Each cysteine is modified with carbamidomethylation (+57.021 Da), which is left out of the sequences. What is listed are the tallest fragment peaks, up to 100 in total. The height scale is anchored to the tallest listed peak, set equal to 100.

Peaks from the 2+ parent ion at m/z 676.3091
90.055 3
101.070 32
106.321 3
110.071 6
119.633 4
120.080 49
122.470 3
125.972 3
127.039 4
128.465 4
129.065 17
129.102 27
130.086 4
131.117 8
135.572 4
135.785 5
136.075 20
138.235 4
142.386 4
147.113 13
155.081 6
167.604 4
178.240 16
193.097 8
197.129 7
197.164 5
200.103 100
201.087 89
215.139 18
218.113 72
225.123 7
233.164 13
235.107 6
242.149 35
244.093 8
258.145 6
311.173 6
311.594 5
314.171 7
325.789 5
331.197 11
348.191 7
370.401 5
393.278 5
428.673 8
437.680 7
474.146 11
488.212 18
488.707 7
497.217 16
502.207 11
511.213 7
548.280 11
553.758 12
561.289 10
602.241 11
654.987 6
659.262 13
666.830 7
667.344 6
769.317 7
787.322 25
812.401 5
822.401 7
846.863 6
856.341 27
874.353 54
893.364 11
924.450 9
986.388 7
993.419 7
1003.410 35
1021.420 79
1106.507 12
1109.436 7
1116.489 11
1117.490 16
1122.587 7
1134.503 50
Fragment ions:
90.055	y1
218.113	y2
331.197	y3
129.065	b2
244.093	b3
474.146	b5
602.241	b6
659.262	b7
787.322	b8
874.353	b9
437.680	b9^2+
1021.420	b10
511.213	b10^2+
1134.503	b11
200.103	y2-H2O
201.087	y2-NH3
314.171	y3-NH3
856.341	b9-H2O
428.673	b9-H2O^2+
1003.410	b10-H2O
502.207	b10-H2O^2+
1116.489	b11-H2O
101.070	a2
993.419	a10
1106.507	a11
235.107	int(SF)
242.149	int(IQ)
348.191	int(SFI)
120.080	imm(F)
ID: GADDDKGQSFIQA (99%)
Modifications: none | Molecular formula: C56H86N16O23 | Calculated monoisotopic mass: 1350.6052 Da | Intensity explained: 66% | Cleavages seen: 10 of 12 | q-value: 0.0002 | Neutral mass: 1350.604 Da | Order not fixed by the main ion series: G1-A2

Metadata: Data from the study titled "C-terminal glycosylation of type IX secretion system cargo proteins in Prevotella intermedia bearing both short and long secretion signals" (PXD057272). Sample: Prevotella intermedia ATCC 25611 = DSM 20706. The digesting enzyme was trypsin. Which instrument and fragmentation? Orbitrap Fusion Lumos and HCD.